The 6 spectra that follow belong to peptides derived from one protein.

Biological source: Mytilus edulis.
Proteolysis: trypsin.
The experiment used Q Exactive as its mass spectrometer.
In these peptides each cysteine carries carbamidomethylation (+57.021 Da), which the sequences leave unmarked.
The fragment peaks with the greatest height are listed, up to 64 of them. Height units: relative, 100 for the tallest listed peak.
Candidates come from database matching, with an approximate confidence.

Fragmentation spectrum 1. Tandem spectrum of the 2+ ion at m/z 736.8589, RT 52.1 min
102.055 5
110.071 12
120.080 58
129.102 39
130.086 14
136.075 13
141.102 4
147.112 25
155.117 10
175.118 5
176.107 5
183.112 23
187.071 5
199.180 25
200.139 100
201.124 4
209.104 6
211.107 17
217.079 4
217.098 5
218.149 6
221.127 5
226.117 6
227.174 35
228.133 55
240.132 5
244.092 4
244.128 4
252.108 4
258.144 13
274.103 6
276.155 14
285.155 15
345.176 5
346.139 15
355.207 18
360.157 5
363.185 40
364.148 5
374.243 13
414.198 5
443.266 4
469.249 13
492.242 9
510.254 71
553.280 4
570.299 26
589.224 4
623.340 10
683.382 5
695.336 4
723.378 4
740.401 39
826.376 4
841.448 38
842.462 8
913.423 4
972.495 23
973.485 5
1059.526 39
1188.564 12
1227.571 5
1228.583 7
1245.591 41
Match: NLGESMTGITNHAK, probability 99%
Labelled peaks:
200.139	a2+
228.133	b2+
1245.591	y12+
129.102	y1-H2O+
740.401	y7+
1059.526	y10+
841.448	y8+
570.299	y5+
147.112	y1+
972.495	y9+
355.207	y3+
211.107	b2-NH3+
285.155	b3+
130.086	y1-NH3+
469.249	y4+
110.071	imm H
1188.564	y11+
1228.583	y12-H2O+ iso1
218.149	y2+
274.103	internal GES
209.104	internal HA
102.055	imm E
414.198	b4+
187.071	internal GE
683.382	y6+
1227.571	y12-H2O+
723.378	y7-NH3+
201.124	y2-NH3+
252.108	internal NH
217.079	internal ES

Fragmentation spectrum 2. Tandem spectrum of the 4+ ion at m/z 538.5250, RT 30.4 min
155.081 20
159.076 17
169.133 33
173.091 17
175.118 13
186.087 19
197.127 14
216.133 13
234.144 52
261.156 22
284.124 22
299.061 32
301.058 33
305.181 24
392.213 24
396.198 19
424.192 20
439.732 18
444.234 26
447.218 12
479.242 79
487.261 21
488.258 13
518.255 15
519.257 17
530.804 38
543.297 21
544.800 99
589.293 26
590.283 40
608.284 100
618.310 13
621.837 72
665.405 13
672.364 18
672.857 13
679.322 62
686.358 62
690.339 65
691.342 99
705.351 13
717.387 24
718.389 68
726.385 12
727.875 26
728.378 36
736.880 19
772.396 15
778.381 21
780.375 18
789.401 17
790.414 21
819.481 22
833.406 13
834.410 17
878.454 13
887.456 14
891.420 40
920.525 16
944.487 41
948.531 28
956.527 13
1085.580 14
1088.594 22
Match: SAQHGQLRPLPGETAESSASK, probability 99%
Labelled peaks:
608.284	y6+
544.800	b10++
479.242	y5+
621.837	b12++
679.322	y7+
686.358	b13++
234.144	y2+
728.378	b14-H2O++ iso1
727.875	b14-H2O++
392.213	y4+
305.181	y3+
1088.594	b10+
284.124	internal PGE
424.192	b4+
155.081	internal PG
736.880	b14++
186.087	internal GQ
396.198	a4+
439.732	b8++
780.375	y8+
173.091	internal TA
159.076	b2+
772.396	b15++
878.454	b8+
488.258	b9++
216.133	y2-H2O+

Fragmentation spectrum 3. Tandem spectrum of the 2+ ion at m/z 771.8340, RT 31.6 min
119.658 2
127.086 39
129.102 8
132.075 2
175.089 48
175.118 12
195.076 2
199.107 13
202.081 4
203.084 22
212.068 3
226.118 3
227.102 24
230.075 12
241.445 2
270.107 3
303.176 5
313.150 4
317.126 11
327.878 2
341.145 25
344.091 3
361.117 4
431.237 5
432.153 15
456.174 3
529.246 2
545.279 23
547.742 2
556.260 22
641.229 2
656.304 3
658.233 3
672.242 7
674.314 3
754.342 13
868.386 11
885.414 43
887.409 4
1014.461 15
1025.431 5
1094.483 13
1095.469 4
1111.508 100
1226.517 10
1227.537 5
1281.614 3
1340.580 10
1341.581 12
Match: AMNDPENPENQQR, probability 99%
Labelled peaks:
1111.508	y9+
175.089	a2+
885.414	y7+
341.145	internal PEN
227.102	internal PE
545.279	y4+
556.260	y9++
203.084	b2+
1014.461	y8+
432.153	b4+
199.107	internal PE-CO
1094.483	y9-NH3+
754.342	y6-NH3+
175.118	y1+
1341.581	y11+ iso1
230.075	internal ND
317.126	b3+
868.386	y7-NH3+
1340.580	y11+
303.176	y2+
431.237	y3+
361.117	internal MND
202.081	internal ND-CO
456.174	internal NDPE
674.314	y5+
656.304	y5-H2O+
641.229	b6-NH3+
547.742	y9-NH3++

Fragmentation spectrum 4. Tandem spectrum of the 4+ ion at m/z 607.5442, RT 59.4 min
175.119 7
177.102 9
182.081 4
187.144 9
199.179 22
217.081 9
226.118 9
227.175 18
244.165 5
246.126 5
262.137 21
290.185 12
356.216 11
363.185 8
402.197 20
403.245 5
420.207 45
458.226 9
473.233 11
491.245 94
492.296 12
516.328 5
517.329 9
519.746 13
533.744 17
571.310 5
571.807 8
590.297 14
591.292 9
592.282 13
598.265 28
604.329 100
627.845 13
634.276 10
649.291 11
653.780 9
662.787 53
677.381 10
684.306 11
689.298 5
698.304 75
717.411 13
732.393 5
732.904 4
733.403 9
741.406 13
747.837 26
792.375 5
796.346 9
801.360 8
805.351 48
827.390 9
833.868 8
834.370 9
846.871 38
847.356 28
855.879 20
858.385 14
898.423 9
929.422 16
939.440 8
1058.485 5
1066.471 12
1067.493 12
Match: GAGPTHAHEAHEEAVDTILAGTDK, probability 99%
Labelled peaks:
604.329	y6+
491.245	y5+
698.304	b14++
662.787	b13++
805.351	b16++
420.207	y4+
846.871	b17-H2O++
598.265	b12++
747.837	b15++
199.179	internal IL-CO
262.137	y2+
402.197	y4-H2O+
855.879	b17++
227.175	internal IL
533.744	b11++
929.422	b10+
858.385	b9+
717.411	y7+
592.282	b7+
1066.471	b11+
473.233	y5-H2O+
796.346	b16-H2O++
217.081	internal DT
226.118	internal AGP
653.780	b13-H2O++
363.185	y3+
689.298	b14-H2O++
246.126	y5++

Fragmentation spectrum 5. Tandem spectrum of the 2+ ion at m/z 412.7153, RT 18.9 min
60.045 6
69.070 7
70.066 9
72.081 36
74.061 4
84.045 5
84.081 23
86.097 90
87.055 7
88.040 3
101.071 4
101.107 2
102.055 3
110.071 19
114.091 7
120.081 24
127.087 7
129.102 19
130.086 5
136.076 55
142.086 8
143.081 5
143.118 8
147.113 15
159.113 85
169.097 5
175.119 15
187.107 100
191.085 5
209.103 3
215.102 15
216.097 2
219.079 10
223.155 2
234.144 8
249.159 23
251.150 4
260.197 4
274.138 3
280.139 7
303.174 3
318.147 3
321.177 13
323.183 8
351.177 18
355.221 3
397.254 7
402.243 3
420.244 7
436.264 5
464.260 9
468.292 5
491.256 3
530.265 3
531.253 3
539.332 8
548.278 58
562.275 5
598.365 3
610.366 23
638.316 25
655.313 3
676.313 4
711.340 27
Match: SVSMVSSK, probability 90%
Labelled peaks:
187.107	b2+
159.113	a2+
72.081	imm V
638.316	y6+
84.081	imm K-NH3
129.102	y1-H2O+
147.113	y1+
321.177	y3+
234.144	y2+
420.244	y4+
60.045	a1+
169.097	b2-H2O+
130.086	y1-NH3+
318.147	internal VSM
274.138	b3+
101.107	imm K
Likely co-fragmented peptide: DVAAAHIK (2+), giving b2+ 215.102, y2+ 260.197, y3+ 397.254, y4+ 468.292, y5+ 539.332, y6+ 610.366

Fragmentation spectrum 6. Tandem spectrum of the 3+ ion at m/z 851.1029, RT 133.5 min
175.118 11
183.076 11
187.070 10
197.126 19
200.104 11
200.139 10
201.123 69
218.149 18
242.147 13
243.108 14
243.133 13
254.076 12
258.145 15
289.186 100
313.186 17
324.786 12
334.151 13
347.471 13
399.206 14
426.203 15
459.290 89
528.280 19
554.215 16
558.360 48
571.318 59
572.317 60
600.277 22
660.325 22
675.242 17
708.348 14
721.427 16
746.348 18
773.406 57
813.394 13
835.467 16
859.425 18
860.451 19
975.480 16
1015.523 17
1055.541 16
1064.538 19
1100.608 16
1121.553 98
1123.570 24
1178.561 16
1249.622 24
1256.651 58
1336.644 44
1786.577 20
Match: TVGSAMAQLLTAASQGNDNYVGIAAK, probability 99%
Labelled peaks:
289.186	y3+
1121.553	y11+
459.290	y5+
201.123	b2+
558.360	y6+
1336.644	y13+
1249.622	y12+
600.277	b7-H2O+
1064.538	y10+
746.348	b8+
859.425	b9+
218.149	y2+
313.186	internal AQL
835.467	y8+
721.427	y7+
1055.541	b11-H2O+
258.145	b3+
242.147	internal QL
200.104	internal AQ
200.139	y2-H2O+

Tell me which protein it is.
TLN (MEDL_3174, A0A8S3Q0V7).